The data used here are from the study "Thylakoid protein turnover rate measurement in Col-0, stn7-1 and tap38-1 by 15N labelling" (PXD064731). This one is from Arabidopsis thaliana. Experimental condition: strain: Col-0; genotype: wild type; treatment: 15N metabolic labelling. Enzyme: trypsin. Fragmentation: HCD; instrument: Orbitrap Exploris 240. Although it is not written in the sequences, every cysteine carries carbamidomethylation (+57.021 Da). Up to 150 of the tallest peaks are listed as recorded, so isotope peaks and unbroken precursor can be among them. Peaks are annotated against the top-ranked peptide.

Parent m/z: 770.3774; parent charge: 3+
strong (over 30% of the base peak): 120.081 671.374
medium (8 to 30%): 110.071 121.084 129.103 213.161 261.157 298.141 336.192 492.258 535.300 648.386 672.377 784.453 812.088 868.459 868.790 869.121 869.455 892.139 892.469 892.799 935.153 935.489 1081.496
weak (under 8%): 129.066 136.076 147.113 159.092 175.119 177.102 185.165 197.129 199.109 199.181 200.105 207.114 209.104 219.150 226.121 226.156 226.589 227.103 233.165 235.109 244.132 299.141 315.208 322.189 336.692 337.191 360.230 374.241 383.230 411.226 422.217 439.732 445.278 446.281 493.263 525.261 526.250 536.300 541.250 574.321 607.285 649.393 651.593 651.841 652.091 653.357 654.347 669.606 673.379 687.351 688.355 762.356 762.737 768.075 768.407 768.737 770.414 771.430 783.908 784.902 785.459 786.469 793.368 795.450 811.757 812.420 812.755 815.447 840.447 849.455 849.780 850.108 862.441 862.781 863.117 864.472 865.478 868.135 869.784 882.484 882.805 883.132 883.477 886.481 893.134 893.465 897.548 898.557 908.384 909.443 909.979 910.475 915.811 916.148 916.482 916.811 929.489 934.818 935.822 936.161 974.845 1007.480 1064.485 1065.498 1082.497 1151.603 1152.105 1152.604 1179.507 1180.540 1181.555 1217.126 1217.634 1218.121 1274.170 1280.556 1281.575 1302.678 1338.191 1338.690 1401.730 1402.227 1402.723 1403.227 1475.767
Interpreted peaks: y1 at 175.119, y4 at 492.258, y5 at 607.285, y6 at 793.368, y7 at 908.384, y9 at 1064.485, y10 at 1179.507, y11 at 1280.556, b2 at 209.104, b4 at 422.217, b5 at 535.300, b6 at 648.386, b7 at 795.450, b8 at 882.484, b13 at 1401.730, b16 2+ at 909.443, b8-H2O at 864.472, imm(H) at 110.071, imm(F) at 120.081, imm(Y) at 136.076, imm(W) at 159.092, imm(F) 13C at 121.084, y4 13C at 493.263, b5 13C at 536.300, b6 13C at 649.393, b8-H2O 13C at 865.478, b13 13C at 1402.723
Best match: HAVNLIFSFTN[Deamidated]GVDWDGPYR
How sure: near certain
Formula: C107H149N27O31 | Share of listed intensity explained: 25% | Backbone bonds with an ion: 14 of 19 | Measured neutral mass: 2308.110 Da | Order not shown by the fragments: H1-A2, V3-N4, G12-V13, G17-Y19